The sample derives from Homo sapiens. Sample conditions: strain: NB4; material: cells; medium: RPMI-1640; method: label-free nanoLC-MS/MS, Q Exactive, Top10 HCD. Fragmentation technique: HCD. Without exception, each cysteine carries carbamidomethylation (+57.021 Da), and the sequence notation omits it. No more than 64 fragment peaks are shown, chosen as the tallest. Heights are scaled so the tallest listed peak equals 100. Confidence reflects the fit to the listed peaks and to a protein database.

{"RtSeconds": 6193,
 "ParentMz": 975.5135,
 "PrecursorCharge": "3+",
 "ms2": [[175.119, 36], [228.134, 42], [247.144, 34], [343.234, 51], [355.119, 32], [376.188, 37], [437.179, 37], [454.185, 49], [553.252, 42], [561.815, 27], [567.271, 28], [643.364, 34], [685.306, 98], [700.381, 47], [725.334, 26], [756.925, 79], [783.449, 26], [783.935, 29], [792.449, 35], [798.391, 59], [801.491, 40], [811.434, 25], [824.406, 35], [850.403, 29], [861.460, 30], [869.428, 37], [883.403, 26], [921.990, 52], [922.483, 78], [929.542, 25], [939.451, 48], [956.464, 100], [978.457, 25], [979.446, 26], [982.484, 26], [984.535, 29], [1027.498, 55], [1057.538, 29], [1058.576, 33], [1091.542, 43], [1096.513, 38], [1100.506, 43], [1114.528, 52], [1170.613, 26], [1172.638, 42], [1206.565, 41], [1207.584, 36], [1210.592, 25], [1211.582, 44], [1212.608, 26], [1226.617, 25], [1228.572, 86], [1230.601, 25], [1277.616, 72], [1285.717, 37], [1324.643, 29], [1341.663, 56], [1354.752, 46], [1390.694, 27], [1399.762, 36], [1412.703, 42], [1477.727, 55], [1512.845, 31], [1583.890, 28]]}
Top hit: KLTPFTIQENLNLALNSASAIGCHVVN
Certainty: 0.99
Elemental formula: C128H210N36O40S
Mass error: -1.3 ppm
Explained intensity: 54%
From protein: Plastin-2 (LCP1, P13796)
Position in protein: 184-210
Precursor neutral mass: 2923.519 Da
Annotated peaks:
m/z 956.46: y9
m/z 685.31: y6
m/z 1228.57: y12
m/z 756.93: b13(2+)
m/z 798.39: y7
m/z 1341.66: y13
m/z 1027.50: y10
m/z 1114.53: y11
m/z 343.23: b3
m/z 454.19: internal GCHV
m/z 939.45: y9-NH3
m/z 700.38: b12(2+)
m/z 1412.70: y14
m/z 1172.64: b10
m/z 228.13: internal NL
m/z 801.49: b7
m/z 1096.51: y11-H2O
m/z 1285.72: b11
m/z 869.43: y8
m/z 1399.76: b12
m/z 792.45: b14(2+)
m/z 643.36: b11(2+)
m/z 1058.58: b9
m/z 355.12: internal GCH
m/z 1512.85: b13
m/z 1324.64: y13-NH3
m/z 783.94: b14-NH3(2+)
m/z 1583.89: b14
m/z 783.45: b14-H2O(2+)
m/z 929.54: b8